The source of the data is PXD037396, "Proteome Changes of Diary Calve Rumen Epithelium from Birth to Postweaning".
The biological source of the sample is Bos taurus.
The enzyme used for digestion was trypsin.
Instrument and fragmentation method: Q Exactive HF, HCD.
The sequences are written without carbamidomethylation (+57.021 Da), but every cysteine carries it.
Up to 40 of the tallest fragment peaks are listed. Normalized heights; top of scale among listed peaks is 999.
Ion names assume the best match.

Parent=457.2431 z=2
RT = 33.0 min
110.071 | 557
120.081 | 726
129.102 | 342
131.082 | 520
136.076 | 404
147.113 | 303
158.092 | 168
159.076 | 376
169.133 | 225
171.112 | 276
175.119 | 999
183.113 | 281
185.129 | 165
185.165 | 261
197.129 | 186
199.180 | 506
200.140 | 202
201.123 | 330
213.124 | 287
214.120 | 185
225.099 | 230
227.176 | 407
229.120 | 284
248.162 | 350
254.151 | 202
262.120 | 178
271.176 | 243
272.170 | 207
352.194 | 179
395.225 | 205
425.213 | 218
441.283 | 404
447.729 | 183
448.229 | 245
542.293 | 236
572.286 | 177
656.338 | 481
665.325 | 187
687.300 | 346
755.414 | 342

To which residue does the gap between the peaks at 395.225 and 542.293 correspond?
Peak-to-peak difference 147.068; matches phenylalanine (F), residue mass 147.068.

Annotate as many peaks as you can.
F immonium	120.081
a2	131.082
y5	656.338
b2	159.076
y2	248.162
y1-H2O	129.102
y6	755.414
y1	147.113
precursor-H2O²⁺	448.229
y4	542.293
y3	395.225

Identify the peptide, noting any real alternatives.
  SAVNFFTK - 99%

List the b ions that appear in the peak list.
b2.

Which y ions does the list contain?
y1, y2, y3, y4, y5 and y6.